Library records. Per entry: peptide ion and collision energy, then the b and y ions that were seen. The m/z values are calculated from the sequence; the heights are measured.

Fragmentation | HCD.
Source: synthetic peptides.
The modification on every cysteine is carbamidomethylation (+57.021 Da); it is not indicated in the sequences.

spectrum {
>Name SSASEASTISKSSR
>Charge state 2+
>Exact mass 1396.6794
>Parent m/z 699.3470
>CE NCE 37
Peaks
175.071 25 "b2"
175.119 12 "y1"
246.108 16 "b3"
262.151 6 "y2"
333.140 10 "b4"
349.183 18 "y3"
389.725 3 "y7^2+"
433.241 6 "y8^2+"
462.183 5 "b5"
468.759 8 "y9^2+"
477.278 13 "y4"
533.220 2 "b6"
533.280 2 "y10^2+"
564.310 56 "y5"
576.796 11 "y11^2+"
612.315 7 "y12^2+"
655.831 3 "y13^2+"
677.394 34 "y6"
778.442 40 "y7"
865.474 100 "y8"
936.511 91 "y9"
1065.553 36 "y10"
1152.585 42 "y11"
1223.623 11 "y12"
}

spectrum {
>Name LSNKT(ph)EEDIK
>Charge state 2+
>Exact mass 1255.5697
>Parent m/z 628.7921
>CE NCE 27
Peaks
147.113 29 "y1"
201.123 7 "b2"
260.197 100 "y2"
315.166 4 "b3"
375.224 9 "y3"
443.261 14 "b4"
471.713 2 "y7^2+"
499.197 3 "b8^2+"
504.266 8 "y4"
528.734 35 "y8^2+"
572.250 41 "y9^2+"
624.275 4 "b5"
633.309 10 "y5"
753.318 3 "b6"
814.323 9 "y6"
882.360 8 "b7"
942.418 6 "y7"
997.387 63 "b8"
1056.461 9 "y8"
1110.471 13 "b9"
1143.493 4 "y9"
}

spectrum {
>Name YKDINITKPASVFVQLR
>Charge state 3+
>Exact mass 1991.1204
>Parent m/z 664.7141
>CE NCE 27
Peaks
175.119 3 "y1"
288.203 2 "y2"
292.166 26 "b2"
331.703 1 "y5^2+"
407.193 14 "b3"
416.262 6 "y3"
488.777 2 "b8^2+"
508.798 38 "y9^2+"
515.330 11 "y4"
520.277 8 "b4"
537.303 2 "b9^2+"
572.846 14 "y10^2+"
616.338 2 "b11^2+"
623.369 9 "y11^2+"
634.320 5 "b5"
662.398 34 "y5"
665.872 6 "b12^2+"
679.911 9 "y12^2+"
736.933 27 "y13^2+"
739.406 3 "b13^2+"
747.404 14 "b6"
761.467 9 "y6"
788.940 1 "b14^2+"
793.475 19 "y14^2+"
848.499 30 "y7"
850.988 100 "y15^2+"
852.970 2 "b15^2+"
915.036 7 "y16^2+"
919.536 11 "y8"
976.546 13 "b8"
1016.589 66 "y9"
1144.684 4 "y10"
1245.731 5 "y11"
}

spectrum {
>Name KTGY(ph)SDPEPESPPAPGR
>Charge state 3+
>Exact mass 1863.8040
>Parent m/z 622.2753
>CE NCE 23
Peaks
249.145 2 "y5^2+"
297.672 46 "y6^2+"
329.193 4 "y3"
341.188 13 "y7^2+"
400.230 1 "y4"
415.160 7 "b7^2+"
454.235 100 "y9^2+"
479.681 5 "b8^2+"
497.283 19 "y5"
528.208 3 "b9^2+"
567.283 2 "y11^2+"
592.729 7 "b10^2+"
594.336 37 "y6"
636.245 11 "b11^2+"
681.368 21 "y7"
684.771 2 "b12^2+"
732.260 18 "b6"
810.410 4 "y8"
829.313 3 "b7"
907.463 21 "y9"
958.355 76 "b8"
1184.451 7 "b10"
1271.483 9 "b11"
}

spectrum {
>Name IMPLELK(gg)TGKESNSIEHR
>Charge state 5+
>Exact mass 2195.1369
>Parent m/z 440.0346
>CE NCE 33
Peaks
175.119 39 "y1"
245.132 21 "b2"
312.178 60 "y2"
321.172 5 "y5^2+"
342.185 5 "b3"
441.220 100 "y3"
538.285 7 "y13^3+"
550.278 9 "y9^2+"
554.305 24 "y4"
578.789 10 "y10^2+"
629.313 26 "y11^2+"
641.337 24 "y5"
750.382 10 "y12^2+"
755.379 10 "y6"
842.411 17 "y7"
971.454 7 "y8"
1156.571 6 "y10"
1257.618 5 "y11"
}

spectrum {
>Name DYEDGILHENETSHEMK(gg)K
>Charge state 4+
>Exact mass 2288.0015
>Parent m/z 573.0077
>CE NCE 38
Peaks
147.113 58 "y1"
279.098 48 "b2"
389.251 71 "y2"
393.700 38 "y5^2+"
408.140 8 "b3"
437.216 17 "y6^2+"
487.740 11 "y7^2+"
495.225 44 "y11^3+"
520.291 65 "y3"
532.919 20 "y12^3+"
570.614 11 "y13^3+"
589.621 18 "y14^3+"
609.283 20 "y9^2+"
627.964 23 "y15^3+"
649.334 81 "y4"
673.804 45 "y10^2+"
742.333 100 "y11^2+"
786.393 46 "y5"
798.875 37 "y12^2+"
873.425 35 "y6"
941.442 10 "y15^2+"
974.472 24 "y7"
1103.515 20 "y8"
1217.558 36 "y9"
1346.600 16 "y10"
}

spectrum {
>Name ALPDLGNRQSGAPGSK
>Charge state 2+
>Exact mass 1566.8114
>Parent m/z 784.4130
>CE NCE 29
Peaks
147.113 5 "y1"
185.128 2 "b2"
234.145 5 "y2"
388.219 33 "y4"
586.313 23 "y12^2+"
603.310 2 "y7"
692.352 100 "y14^2+"
731.368 5 "y8"
748.894 5 "y15^2+"
1058.534 5 "y11"
1109.570 2 "b11"
1171.618 2 "y12"
1180.607 23 "b12"
1286.645 2 "y13"
1383.698 12 "y14"
}

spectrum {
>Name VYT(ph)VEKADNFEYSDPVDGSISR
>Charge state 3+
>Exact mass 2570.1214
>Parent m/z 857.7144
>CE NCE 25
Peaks
175.119 2 "y1"
262.151 2 "y2"
263.139 7 "b2"
375.235 2 "y3"
415.722 51 "y8^2+"
444.153 3 "b3"
462.267 2 "y4"
473.235 8 "y9^2+"
519.289 13 "y5"
550.737 2 "b9^2+"
598.283 9 "y11^2+"
624.271 4 "b10^2+"
634.315 20 "y6"
662.804 3 "y12^2+"
672.264 5 "b5"
688.792 26 "b11^2+"
733.384 9 "y7"
736.339 2 "y13^2+"
770.324 8 "b12^2+"
800.359 4 "b6"
813.840 5 "b13^2+"
830.437 100 "y8"
871.353 13 "b14^2+"
945.464 29 "y9"
950.440 4 "y17^2+"
986.423 5 "b8"
1014.961 5 "y18^2+"
1032.496 39 "y10"
1064.495 3 "y19^2+"
1100.466 7 "b9"
1155.002 3 "y20^2+"
1155.496 2 "b20^2+"
1195.559 20 "y11"
1247.534 4 "b10"
1324.602 5 "y12"
1376.577 16 "b11"
1741.699 4 "b14"
}